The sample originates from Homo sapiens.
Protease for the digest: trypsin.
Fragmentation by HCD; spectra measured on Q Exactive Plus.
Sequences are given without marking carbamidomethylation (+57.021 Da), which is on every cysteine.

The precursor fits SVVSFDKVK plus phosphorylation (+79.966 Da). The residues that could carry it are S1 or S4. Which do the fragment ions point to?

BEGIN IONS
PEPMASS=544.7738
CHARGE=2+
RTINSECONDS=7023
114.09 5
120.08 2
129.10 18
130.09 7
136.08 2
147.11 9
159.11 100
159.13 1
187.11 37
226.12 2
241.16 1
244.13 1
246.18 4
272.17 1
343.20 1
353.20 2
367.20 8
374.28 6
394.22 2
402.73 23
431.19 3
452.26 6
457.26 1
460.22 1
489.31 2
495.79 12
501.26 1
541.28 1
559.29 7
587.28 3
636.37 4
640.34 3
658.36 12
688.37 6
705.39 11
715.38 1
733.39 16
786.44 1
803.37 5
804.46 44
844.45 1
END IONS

The site is S4, that is, SVVS[Phospho]FDKVK. Looking at b2 at 187.11, y8 2+ at 501.26 and y6 at 803.37, the match is with S4, not with S1.

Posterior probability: 0.99
What each peak is: 147.11: y1, 246.18: y2, 374.28: y3, 489.31: y4, 636.37: y5, 803.37: y6, 501.26: y8 2+, 187.11: b2, 129.10: y1-H2O, 130.09: y1-NH3, 705.39: y6-H3PO4, 353.20: y6-H3PO4 2+, 804.46: y7-H3PO4, 402.73: y7-H3PO4 2+, 452.26: y8-H3PO4 2+, 844.45: b8-H3PO4, 159.11: a2, 495.79: parent-H3PO4 2+, 244.13: DK internal, 343.20: DKV internal, 120.08: F immonium